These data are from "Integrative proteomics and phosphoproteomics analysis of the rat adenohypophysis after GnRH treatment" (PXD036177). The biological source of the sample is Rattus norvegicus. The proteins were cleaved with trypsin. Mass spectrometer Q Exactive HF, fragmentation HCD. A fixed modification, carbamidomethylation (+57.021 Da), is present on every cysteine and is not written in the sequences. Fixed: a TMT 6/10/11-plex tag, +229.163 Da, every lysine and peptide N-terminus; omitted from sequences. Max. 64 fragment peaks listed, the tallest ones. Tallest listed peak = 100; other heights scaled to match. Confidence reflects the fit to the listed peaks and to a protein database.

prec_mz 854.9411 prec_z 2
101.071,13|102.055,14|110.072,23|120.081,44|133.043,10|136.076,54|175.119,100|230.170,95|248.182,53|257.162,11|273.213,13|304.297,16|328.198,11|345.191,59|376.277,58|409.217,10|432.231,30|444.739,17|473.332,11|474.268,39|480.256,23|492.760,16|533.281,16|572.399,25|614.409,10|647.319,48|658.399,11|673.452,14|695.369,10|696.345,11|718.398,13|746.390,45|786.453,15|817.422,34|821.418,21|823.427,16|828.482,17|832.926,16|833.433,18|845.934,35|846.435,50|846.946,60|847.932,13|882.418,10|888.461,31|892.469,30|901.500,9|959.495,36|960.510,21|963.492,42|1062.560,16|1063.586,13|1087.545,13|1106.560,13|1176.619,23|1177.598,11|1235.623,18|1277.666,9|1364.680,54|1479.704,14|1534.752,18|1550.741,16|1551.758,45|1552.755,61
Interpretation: DSTNVAAAFEEAVR, 99%
Modifications: only the fixed ones
Molecular formula: C70[13C]4H118N19[15N]O26
Monoisotopic mass: 1707.8631 Da
Intensity explained: 56%
Bonds covered: 12 of 13
Protein match: Ras-related protein Rab-9A (Rab9a, Q99P75)
Residues: 157-170
Order not shown by the fragments: A12-V13
Fragment annotation:
m/z 102.055: E immonium
m/z 120.081: F immonium
m/z 175.119: y1
m/z 230.170: intact tag
m/z 257.162: y2-NH3
m/z 328.198: y3-NH3
m/z 345.191: b1
m/z 432.231: b2
m/z 474.268: y4
m/z 533.281: b3
m/z 647.319: b4
m/z 718.398: a5
m/z 746.390: b5
m/z 817.422: b6
m/z 821.418: y7
m/z 845.934: prec-H2O^2+
m/z 846.435: prec-NH3^2+
m/z 888.461: b7
m/z 892.469: y8
m/z 959.495: b8
m/z 963.492: y9
m/z 1062.560: y10
m/z 1106.560: b9
m/z 1176.619: y11
m/z 1235.623: b10
m/z 1277.666: y12
m/z 1364.680: b11
m/z 1534.752: b13